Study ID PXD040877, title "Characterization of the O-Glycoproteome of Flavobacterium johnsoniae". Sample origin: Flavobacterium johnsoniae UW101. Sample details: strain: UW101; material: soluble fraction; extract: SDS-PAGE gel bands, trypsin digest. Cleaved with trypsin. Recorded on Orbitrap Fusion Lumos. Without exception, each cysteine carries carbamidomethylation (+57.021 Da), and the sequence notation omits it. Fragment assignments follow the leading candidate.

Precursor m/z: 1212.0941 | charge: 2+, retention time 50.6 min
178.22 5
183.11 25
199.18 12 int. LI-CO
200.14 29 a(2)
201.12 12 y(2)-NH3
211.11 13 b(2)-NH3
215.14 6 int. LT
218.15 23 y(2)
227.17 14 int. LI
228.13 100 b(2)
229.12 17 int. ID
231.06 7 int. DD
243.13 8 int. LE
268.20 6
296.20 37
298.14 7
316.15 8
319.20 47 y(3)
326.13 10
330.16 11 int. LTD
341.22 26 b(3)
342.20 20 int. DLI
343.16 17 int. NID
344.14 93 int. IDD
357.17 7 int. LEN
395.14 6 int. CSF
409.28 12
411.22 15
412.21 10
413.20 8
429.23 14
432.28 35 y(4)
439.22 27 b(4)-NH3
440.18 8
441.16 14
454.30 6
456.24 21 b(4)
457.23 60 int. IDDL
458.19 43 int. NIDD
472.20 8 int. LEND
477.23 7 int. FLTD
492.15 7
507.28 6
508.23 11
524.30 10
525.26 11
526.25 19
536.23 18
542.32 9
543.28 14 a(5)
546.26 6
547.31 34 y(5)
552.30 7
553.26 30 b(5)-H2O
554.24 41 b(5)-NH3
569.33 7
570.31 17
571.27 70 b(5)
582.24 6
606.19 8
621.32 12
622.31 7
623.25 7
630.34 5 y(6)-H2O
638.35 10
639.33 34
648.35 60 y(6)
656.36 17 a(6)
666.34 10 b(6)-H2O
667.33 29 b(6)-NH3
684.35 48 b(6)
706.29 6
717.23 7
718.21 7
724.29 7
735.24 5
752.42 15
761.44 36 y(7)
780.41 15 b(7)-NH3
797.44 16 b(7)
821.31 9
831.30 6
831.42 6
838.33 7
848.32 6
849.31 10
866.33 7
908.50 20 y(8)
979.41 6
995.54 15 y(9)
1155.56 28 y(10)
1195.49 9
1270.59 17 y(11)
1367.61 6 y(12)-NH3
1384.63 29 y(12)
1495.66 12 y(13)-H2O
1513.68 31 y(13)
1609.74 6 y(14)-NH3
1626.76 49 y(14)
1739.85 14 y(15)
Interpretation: LNIDDLILENDCSFLTDITAK (99%)
Modified residues: only the fixed ones | Chemical formula: C105H171N25O38S | Error: -8.3 ppm | Matched intensity: 72% | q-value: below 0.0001 | Protein's organism: Flavobacterium johnsoniae | Residues whose order the peaks leave open: L1-N2, A20-K21